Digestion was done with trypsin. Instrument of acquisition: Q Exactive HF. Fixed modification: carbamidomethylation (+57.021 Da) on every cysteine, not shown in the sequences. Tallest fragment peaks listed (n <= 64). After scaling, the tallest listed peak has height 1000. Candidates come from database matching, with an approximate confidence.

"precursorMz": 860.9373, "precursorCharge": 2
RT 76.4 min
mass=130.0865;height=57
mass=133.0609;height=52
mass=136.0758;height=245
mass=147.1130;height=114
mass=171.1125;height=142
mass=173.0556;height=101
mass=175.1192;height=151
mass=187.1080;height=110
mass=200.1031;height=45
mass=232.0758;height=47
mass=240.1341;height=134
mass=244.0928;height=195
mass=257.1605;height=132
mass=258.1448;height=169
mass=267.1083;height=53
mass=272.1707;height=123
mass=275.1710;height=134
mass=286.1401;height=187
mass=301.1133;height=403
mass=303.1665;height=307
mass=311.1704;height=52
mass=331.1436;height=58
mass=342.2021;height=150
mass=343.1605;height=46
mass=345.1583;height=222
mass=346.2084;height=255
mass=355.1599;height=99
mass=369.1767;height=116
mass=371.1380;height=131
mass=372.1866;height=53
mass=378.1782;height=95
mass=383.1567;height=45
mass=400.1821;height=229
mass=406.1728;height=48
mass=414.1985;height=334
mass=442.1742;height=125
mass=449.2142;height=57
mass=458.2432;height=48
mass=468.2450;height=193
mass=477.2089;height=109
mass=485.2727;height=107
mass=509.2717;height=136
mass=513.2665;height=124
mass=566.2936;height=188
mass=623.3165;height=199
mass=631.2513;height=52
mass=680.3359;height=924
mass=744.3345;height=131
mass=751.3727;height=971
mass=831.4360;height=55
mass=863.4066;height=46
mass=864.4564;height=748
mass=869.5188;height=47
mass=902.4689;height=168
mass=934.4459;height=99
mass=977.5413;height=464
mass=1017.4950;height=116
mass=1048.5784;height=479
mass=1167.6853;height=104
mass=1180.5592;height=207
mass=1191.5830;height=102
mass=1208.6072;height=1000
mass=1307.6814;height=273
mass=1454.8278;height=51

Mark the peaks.
130.0865 [y1-NH3], 136.0758 [Y immonium], 147.1130 [y1], 171.1125 [b2], 173.0556 [internal-GD], 200.1031 [internal-AQ], 232.0758 [internal-CA], 244.0928 [internal-DQ], 257.1605 [y2-H2O], 258.1448 [a3], 275.1710 [y2], 286.1401 [b3], 301.1133 [internal-GDQ], 331.1436 [internal-VCA], 343.1605 [internal-DQV], 345.1583 [internal-CAL], 346.2084 [y3], 400.1821 [internal-GDQV], 414.1985 [b4], 458.2432 [internal-CALL], 485.2727 [a5], 509.2717 [y4], 513.2665 [b5], 566.2936 [y5], 623.3165 [y6], 680.3359 [y7], 744.3345 [b7], 751.3727 [y8], 864.4564 [y9], 977.5413 [y10], 1048.5784 [y11], 1191.5830 [y12-NH3], 1208.6072 [y12], 1307.6814 [y13]

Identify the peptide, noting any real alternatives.
IGDQVCALLAGGGYAQK, probability 99%